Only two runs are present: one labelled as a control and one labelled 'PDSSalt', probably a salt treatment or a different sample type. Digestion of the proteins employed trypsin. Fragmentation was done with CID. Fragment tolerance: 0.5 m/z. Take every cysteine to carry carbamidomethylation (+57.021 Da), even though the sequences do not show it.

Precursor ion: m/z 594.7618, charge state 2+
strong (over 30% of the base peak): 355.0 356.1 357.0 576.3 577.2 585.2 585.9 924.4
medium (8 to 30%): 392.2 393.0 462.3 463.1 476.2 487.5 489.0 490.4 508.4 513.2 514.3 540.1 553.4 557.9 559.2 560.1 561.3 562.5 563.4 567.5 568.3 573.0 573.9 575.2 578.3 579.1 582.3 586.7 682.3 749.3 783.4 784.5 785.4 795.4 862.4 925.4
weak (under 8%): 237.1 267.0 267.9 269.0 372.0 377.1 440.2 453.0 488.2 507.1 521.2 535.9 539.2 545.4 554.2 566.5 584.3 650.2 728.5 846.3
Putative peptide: YTELNDYDR
Est. probability: 0.99
Mods: none | Error: -0.4 ppm | Cleavages seen: 6 of 8 | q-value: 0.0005 | Order taken from the database: Y7-R9
Assignments:
237.1  a2
453.0  y3
507.1  b4
513.2  y8^2
568.3  y4
585.9  prec-H2O^2
682.3  y5
795.4  y6
924.4  y7
925.4  y7 M+1